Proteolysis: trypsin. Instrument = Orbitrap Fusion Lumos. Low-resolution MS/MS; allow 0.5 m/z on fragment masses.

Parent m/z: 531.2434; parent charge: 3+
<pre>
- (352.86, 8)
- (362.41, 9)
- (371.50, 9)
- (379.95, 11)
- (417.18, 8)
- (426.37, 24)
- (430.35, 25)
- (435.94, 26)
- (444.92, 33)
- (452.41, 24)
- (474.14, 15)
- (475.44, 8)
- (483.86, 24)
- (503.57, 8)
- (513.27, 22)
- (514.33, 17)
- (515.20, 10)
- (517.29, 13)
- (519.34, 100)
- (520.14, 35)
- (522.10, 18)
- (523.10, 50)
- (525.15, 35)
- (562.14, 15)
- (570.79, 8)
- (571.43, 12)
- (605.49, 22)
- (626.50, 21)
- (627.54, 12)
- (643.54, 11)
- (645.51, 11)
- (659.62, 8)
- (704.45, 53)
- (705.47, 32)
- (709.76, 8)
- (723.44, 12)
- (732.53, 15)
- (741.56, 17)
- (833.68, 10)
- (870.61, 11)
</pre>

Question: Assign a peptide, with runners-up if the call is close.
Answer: REDGFVFDSSYNR (prob. 0.99)

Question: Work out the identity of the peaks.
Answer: [(452.41, "y_3"), (626.50, "y_5"), (741.56, "y_6"), (371.50, "y_6^2"), (444.92, "y_7^2"), (605.49, "b_5"), (704.45, "b_6"), (352.86, "b_6^2"), (426.37, "b_7^2"), (483.86, "b_8^2"), (570.79, "b_10^2"), (709.76, "b_12^2 or y_12-18^2")]